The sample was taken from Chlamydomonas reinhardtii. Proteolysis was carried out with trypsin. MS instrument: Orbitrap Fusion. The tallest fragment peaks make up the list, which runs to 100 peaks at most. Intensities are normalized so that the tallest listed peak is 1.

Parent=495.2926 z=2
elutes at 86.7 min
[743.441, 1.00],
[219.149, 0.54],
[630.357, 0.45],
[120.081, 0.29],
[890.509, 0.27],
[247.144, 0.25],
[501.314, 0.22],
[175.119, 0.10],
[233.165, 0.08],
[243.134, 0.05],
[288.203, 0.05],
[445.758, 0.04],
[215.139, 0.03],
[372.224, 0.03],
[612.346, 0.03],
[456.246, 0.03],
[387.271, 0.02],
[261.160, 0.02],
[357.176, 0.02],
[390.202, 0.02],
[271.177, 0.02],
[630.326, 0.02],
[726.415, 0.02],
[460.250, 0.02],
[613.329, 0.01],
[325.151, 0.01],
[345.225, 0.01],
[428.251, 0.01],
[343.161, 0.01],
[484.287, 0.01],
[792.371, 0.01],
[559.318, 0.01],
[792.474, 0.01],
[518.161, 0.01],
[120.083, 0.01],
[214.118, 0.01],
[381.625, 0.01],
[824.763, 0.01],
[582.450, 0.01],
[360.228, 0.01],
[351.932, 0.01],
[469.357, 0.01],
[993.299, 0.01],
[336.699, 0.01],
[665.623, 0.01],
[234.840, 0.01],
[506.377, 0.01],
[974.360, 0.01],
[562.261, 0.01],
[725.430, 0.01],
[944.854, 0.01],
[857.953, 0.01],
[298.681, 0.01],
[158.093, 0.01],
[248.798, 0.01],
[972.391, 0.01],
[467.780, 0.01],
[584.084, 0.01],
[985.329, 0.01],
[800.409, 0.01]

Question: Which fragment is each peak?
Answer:
- imm. F, 120.081
- y1-NH3, 158.093
- y1, 175.119
- a2, 219.149
- internal FL-CO, 233.165
- b2, 247.144
- internal FL, 261.160
- b3, 360.228
- y6++, 372.224
- y7++, 445.758
- internal DIVQ, 456.246
- y5-H2O, 612.346
- y5-NH3, 613.329
- y5, 630.357
- y6-H2O, 725.430
- y6-NH3, 726.415
- y6, 743.441
- y7, 890.509

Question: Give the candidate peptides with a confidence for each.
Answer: VFLDIVQR
Chance of being right: 0.95